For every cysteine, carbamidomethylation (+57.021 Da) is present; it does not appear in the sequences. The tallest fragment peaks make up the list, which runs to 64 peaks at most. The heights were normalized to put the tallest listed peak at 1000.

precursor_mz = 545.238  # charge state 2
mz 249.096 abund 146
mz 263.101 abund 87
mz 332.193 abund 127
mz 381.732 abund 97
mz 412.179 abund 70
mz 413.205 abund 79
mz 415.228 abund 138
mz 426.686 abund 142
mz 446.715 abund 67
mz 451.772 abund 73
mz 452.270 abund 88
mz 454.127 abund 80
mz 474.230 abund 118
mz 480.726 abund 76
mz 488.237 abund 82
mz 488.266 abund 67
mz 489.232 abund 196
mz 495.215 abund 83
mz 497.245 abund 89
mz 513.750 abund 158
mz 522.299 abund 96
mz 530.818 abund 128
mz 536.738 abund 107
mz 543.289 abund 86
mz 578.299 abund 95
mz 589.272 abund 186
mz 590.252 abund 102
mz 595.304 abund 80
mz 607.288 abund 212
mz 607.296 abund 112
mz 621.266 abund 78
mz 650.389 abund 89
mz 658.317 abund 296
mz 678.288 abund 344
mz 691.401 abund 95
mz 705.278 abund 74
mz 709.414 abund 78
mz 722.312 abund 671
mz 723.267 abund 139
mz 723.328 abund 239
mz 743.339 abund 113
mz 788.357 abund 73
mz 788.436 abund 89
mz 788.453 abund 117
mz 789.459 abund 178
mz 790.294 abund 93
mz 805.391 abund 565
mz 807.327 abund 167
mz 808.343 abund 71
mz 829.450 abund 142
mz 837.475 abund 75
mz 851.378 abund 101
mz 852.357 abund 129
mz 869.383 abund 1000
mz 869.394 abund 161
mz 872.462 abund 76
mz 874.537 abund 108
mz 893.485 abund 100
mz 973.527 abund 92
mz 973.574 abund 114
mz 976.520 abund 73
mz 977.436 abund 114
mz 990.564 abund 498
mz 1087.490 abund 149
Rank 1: GYFDQM[+15.9949]GQK
Probability correct: 99%
Molecular formula: C47H68N12O16S
Calculated mass: 1088.4597 Da
Explained intensity: 32%
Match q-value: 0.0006
Assignments:
  332.193 y3
  415.228 y4-CH4SO
  426.686 y7-NH3 2+
  543.289 y5-CH4SO
  590.252 y5-NH3
  607.288 y5
  658.317 y6-CH4SO
  705.278 y6-NH3
  722.312 y6
  851.378 y7-H2O
  852.357 y7-NH3
  869.383 y7

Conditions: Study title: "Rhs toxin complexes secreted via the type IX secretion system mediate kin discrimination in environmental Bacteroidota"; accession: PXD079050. In terms of species, the sample is from Chryseobacterium nematophagum. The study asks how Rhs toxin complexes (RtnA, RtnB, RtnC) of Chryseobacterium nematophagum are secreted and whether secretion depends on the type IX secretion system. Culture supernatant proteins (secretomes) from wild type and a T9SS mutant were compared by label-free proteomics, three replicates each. Recorded for this sample: material: culture supernatant (secreted proteins); genotype: wild type; time: overnight culture; extract: TCA precipitation. Proteins were cut into peptides with trypsin. Run on timsTOF HT.